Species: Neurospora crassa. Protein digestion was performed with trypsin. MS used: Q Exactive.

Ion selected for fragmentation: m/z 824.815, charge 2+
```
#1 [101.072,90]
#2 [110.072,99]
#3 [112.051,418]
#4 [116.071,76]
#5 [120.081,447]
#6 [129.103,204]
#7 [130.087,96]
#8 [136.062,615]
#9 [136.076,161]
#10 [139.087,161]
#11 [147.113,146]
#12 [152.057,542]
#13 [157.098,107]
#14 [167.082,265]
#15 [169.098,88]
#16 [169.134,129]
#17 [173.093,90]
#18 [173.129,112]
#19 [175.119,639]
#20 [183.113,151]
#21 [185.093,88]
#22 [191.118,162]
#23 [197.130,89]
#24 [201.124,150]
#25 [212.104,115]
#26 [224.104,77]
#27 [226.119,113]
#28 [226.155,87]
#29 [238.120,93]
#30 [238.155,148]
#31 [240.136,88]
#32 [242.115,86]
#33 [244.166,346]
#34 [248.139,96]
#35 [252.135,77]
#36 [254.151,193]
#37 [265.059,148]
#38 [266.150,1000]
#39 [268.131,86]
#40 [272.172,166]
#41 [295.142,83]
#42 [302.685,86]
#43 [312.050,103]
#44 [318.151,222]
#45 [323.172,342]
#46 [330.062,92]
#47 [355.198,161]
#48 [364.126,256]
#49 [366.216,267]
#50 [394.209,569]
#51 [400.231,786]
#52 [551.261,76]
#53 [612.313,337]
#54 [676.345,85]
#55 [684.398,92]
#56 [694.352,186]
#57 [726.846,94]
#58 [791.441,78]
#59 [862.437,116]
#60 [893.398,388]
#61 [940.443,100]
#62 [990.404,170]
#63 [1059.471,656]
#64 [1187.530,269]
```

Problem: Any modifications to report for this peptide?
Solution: Yes. Modification entry: phosphorylation on S1 and phosphorylation on S7.

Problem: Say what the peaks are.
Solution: {"y1+ +R": 175.12, "y4+ +NFD": 551.26, "y7+ +PNM": 893.40, "b2+ +S[Phospho]P": 265.06, "b3+ +V": 364.13, "y9-H3PO4+": 1059.47, "y11-H3PO4+": 1187.53, "b2-H3PO4+": 167.08, "b3-H3PO4+": 266.15, "b4-H3PO4+": 323.17, "b5-H3PO4+": 394.21, "internal GAP": 226.12, "internal PVG": 254.15, "imm(F)": 120.08}

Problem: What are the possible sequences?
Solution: S[Phospho]PVGAPS[Phospho]PNMNFDR, very high